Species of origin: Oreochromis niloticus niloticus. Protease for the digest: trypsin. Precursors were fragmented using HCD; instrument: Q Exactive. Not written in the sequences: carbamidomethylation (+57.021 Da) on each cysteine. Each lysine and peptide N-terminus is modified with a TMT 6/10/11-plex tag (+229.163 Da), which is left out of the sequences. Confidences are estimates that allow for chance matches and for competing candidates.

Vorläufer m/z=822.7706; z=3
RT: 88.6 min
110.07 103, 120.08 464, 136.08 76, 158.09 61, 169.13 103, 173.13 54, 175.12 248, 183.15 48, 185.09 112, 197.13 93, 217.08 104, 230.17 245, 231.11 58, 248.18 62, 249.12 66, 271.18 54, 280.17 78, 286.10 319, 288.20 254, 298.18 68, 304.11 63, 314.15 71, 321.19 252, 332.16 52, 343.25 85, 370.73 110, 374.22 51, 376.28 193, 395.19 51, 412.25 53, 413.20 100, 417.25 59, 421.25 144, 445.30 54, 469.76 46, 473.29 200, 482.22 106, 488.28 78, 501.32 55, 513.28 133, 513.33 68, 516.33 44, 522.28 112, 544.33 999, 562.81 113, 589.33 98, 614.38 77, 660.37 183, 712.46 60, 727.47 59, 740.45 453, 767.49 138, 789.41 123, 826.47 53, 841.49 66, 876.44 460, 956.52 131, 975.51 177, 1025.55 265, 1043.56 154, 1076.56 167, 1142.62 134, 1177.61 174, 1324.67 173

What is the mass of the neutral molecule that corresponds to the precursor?
2465.290 Da [(m/z − 1.00728) × 3].

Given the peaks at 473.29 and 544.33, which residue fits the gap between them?
Spacing 71.04 -> alanine (A), residue mass 71.04.

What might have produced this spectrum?
* GSVAPVTDSVFTTVSEATAELR - 0.99

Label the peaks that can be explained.
Imm-F (120.08), y(1)-NH3+ (158.09), int PV-CO (169.13), y(1)+ (175.12), int PV (197.13), int TD (217.08), cleaved tag (230.17), int FT-H2O (231.11), int FT (249.12), y(2)-NH3+ (271.18), int PVT-H2O (280.17), int TDS-H2O (286.10), y(2)+ (288.20), int PVT (298.18), int TDS (304.11), b(2)+ (374.22), int PVTD (413.20), y(3)+ (417.25), a(3)+ (445.30), b(3)+ (473.29), y(4)+ (488.28), a(4)+ (516.33), b(4)+ (544.33), y(5)+ (589.33), y(6)+ (660.37), a(6)+ (712.46), b(6)+ (740.45), y(7)+ (789.41), b(7)+ (841.49), y(8)+ (876.44), b(8)+ (956.52), y(9)+ (975.51), b(9)-H2O+ (1025.55), b(9)+ (1043.56), y(10)+ (1076.56), b(10)+ (1142.62), y(11)+ (1177.61), y(12)+ (1324.67)

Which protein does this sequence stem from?
Apolipoprotein A-Ib (LOC100708634, I3KIR4), residues 82 to 103; number of other genes with the same peptide: 1.

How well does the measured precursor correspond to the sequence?
Calculation gives m/z 822.7690, hence an error of +1.9 ppm.

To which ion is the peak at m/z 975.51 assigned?
The ion y(9)+ gives the peak at m/z 975.51; it corresponds to the last 9 residues (VSEATAELR), charge 1+.